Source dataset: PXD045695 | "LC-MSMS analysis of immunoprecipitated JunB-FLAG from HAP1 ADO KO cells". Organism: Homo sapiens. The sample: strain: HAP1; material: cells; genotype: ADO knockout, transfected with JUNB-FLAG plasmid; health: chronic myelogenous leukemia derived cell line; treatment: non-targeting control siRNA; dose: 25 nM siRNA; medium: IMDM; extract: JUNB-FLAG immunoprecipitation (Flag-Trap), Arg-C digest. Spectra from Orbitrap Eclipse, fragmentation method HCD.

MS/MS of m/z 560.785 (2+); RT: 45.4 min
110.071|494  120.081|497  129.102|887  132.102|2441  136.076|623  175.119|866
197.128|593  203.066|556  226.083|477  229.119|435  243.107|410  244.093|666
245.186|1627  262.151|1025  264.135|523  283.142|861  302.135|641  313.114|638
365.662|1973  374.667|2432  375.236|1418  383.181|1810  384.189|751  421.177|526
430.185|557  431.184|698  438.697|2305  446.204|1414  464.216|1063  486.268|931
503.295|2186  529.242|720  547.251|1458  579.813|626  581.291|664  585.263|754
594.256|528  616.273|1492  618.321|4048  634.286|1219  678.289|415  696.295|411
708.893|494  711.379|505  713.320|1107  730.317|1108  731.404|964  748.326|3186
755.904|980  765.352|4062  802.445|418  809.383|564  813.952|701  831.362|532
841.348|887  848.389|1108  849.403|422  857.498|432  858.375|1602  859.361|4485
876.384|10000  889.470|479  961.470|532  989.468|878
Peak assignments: [(132.102, "y(1)"), (245.186, "y(2)"), (446.204, "b(4)"), (547.251, "b(5)"), (634.286, "b(6)"), (748.326, "b(7)"), (876.384, "b(8)"), (989.468, "b(9)"), (529.242, "b(5)-H2O"), (616.273, "b(6)-H2O"), (730.317, "b(7)-H2O"), (858.375, "b(8)-H2O"), (859.361, "b(8)-NH3"), (848.389, "a(8)"), (961.470, "a(9)"), (243.107, "internal NQ"), (283.142, "internal PGQ"), (384.189, "internal PGQT"), (585.263, "internal PGQTSN"), (136.076, "immonium Y")]
Ranked matches:
#1 YPGQTSNQII (moderate, 80%)
#2 PYGQTSNQII (very low, 15%)
These differ by one swap of neighbours.
Likely interfering peptide: SDVEKGGKIIMPPSALDQLSR/4 at m/z 561.05, with y(1) 175.119, b(2) 203.066, y(2) 262.151, b(3) 302.135, y(3) 375.236, y(4) 503.295, y(5) 618.321, y(6) 731.404, y(7) 802.445, y(8) 889.470